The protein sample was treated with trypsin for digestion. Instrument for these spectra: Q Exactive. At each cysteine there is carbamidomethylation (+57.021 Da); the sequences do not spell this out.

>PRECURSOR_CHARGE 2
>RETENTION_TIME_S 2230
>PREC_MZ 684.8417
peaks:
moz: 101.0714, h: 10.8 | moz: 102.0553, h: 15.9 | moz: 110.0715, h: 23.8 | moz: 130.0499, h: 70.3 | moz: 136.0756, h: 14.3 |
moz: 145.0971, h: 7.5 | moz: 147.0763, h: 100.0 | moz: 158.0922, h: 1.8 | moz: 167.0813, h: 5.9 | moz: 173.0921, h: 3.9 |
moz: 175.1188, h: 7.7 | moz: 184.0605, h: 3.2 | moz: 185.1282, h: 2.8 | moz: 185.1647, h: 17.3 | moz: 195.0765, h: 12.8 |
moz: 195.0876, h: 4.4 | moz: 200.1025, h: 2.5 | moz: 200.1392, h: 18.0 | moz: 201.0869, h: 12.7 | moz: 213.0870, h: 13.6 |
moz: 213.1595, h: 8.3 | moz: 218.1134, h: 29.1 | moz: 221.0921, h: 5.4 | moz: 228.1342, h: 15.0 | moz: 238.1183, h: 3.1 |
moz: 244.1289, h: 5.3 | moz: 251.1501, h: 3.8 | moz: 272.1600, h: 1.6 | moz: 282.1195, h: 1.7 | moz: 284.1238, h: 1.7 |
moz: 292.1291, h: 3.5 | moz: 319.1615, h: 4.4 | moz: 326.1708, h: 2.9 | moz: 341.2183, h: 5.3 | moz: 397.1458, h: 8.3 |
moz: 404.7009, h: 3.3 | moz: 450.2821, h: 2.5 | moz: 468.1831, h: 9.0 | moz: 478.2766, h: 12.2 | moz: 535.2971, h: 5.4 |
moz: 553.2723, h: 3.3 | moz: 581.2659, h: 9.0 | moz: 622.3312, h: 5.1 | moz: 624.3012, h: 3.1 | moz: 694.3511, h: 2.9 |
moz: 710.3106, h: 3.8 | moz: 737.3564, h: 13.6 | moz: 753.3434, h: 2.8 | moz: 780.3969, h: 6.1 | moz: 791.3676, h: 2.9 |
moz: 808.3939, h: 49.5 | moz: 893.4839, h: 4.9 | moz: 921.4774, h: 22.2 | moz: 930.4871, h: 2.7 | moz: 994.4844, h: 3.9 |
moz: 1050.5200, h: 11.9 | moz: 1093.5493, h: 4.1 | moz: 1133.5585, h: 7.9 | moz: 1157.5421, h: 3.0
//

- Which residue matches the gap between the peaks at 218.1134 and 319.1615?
  That is a gap of 101.0481, so it matches threonine (T) (residue mass 101.0477).

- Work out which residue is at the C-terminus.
  Q = glutamine.

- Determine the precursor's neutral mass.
  The value is 1367.669 Da, the product of (m/z − 1.00728) and 2.

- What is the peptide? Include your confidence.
  #1 NIIHGSDAIETAQ 99%

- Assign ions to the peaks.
  Q immonium at 101.07; E immonium at 102.06; H immonium at 110.07; y1-NH3+ at 130.05; internal TA-CO at 145.10; y1+ at 147.08; internal TA at 173.09; internal AI at 185.13; internal HG at 195.09; y2-H2O+ at 200.10; a2+ at 200.14; y2-NH3+ at 201.09; y2+ at 218.11; b2+ at 228.13; internal IH at 251.15; internal HGS at 282.12; y3+ at 319.16; b3+ at 341.22; internal HGSD at 397.15; b8++ at 404.70; a4+ at 450.28; b4+ at 478.28; b5+ at 535.30; b6+ at 622.33; b7+ at 737.36; a8+ at 780.40; b8-NH3+ at 791.37; b8+ at 808.39; a9+ at 893.48; b9+ at 921.48; b10+ at 1050.52; b11-H2O+ at 1133.56

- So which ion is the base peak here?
  m/z 147.0763 is labelled y1+, which refers to the last residue (Q), charge 1+.

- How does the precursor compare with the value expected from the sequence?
  With a calculated m/z of 684.8413, the error comes to +0.5 ppm.

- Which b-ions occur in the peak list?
  b2, b3, b4, b5, b6, b7, b8, b9 and b10.